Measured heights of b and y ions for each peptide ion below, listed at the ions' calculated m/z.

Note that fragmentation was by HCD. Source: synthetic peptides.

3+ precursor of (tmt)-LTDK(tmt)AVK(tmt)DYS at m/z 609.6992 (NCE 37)
343.254 33 b1
444.302 12 b2
458.797 15 b4^2
494.316 24 b5^2
543.850 15 b6^2
559.329 97 b3
634.884 100 y7^2
692.398 18 y8^2
741.398 30 y4
742.922 52 y9^2
840.466 18 y5
911.504 21 y6
916.587 3 b4
987.624 6 b5
1086.692 9 b6

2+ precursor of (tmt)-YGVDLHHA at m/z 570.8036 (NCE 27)
227.114 100 y2
364.173 10 y3
393.234 2 b1
450.255 2 b2
457.750 24 b6^2
477.257 31 y4
526.280 73 b7^2
549.323 3 b3
664.350 55 b4
691.352 1 y6
748.374 2 y7
777.434 29 b5
914.493 86 b6

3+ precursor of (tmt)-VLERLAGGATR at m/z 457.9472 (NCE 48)
175.119 100 y1
276.167 9 y2
329.239 95 b1
347.204 4 y3
364.237 13 b4^2
401.238 6 y8^2
404.225 12 y4
420.779 1 b5^2
442.323 60 b2
456.297 2 b6^2
461.247 45 y5
465.759 2 y9^2
484.808 4 b7^2
513.319 15 b8^2
522.301 6 y10^2
532.284 52 y6
571.365 31 b3
599.361 4 b10^2
645.368 22 y7

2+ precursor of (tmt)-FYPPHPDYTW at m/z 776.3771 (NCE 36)
205.097 4 y1
306.145 6 y2
377.239 24 b1
436.237 12 b5^2
484.763 1 b6^2
540.302 100 b2
542.277 32 b7^2
623.808 4 b8^2
637.355 15 b3
681.288 7 y5
734.407 2 b4
818.347 1 y6
871.466 29 b5
915.400 1 y7
1012.452 4 y8

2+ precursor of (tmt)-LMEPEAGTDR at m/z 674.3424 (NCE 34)
175.119 100 y1
290.146 5 y2
343.254 58 b1
373.177 3 y7^2
391.194 2 y3
448.215 6 y4
474.295 36 b2
519.252 59 y5
603.337 93 b3
648.295 2 y6
700.390 4 b4
745.348 73 y7
829.433 38 b5
874.390 12 y8
900.470 12 b6
957.491 9 b7
1005.431 34 y9
1058.539 4 b8
1173.566 28 b9

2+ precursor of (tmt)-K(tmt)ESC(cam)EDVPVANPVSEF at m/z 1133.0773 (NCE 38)
166.086 5 y1
295.129 2 y2
382.161 5 y3
578.282 17 y5
587.428 17 b1
702.366 40 b8^2
716.471 14 b2
751.900 31 b9^2
787.418 14 b10^2
803.503 5 b3
844.440 14 b11^2
963.533 2 b4
1092.576 7 b5
1207.603 100 b6
1306.671 29 b7
1403.724 5 b8
1502.792 5 b9
1687.873 2 b11

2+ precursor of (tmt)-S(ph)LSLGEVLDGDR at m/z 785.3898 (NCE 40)
175.119 54 y1
347.167 100 y3
397.169 10 b1
462.194 5 y4
575.278 5 y5
674.347 13 y6
803.389 3 y7
860.411 11 y8
896.433 3 b6
973.495 5 y9
995.501 3 b7
1060.527 7 y10
1173.611 8 y11

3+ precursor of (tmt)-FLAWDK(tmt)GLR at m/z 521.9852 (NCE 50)
175.119 87 y1
288.203 5 y2
345.224 12 y3
351.745 16 y4^2
377.239 100 b1
409.258 1 y5^2
490.323 64 b2
561.360 41 b3
594.359 1 y8^2
610.366 2 b6^2
702.482 9 y4
747.439 4 b4
817.509 2 y5
862.466 12 b5
1003.589 2 y6
1074.626 3 y7
1187.710 2 y8

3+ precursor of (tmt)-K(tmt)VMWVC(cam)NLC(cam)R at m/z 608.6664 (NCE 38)
175.119 100 y1
294.218 47 b1^2
335.150 9 y2
343.752 60 b2^2
409.272 82 b3^2
448.234 4 y3
502.312 78 b4^2
551.846 49 b5^2
562.277 13 y4
587.428 11 b1
631.861 38 b6^2
686.497 11 b2
688.883 42 b7^2
722.307 42 y5
745.425 16 b8^2
817.537 13 b3
821.376 33 y6
825.440 13 b9^2
1003.616 4 b4
1007.455 29 y7
1138.495 22 y8
1237.564 18 y9

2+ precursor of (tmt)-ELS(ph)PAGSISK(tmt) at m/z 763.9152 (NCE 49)
359.213 100 b1
376.276 16 y1
463.308 20 y2
472.297 16 b2
576.392 3 y3
663.424 3 y4
720.445 3 y5
791.482 2 y6
888.535 2 y7

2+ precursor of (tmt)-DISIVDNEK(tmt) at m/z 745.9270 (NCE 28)
345.197 44 b1
376.276 40 y1
458.281 41 b2
505.318 18 y2
545.313 26 b3
619.361 100 y3
658.397 29 b4
734.388 34 y4
757.466 28 b5
833.457 36 y5
872.493 75 b6
946.541 9 y6
986.536 9 b7
1033.573 30 y7
1115.578 15 b8
1146.657 15 y8

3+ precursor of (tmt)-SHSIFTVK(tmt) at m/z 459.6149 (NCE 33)
227.634 29 b2^2
238.176 2 y2^2
271.150 84 b3^2
288.700 1 y3^2
317.202 6 b1
327.692 35 b4^2
362.234 2 y4^2
376.276 100 y1
401.226 12 b5^2
451.750 3 b6^2
454.261 38 b2
475.344 81 y2
541.293 85 b3
576.392 96 y3
654.377 29 b4
723.460 79 y4
801.446 6 b5
836.544 2 y5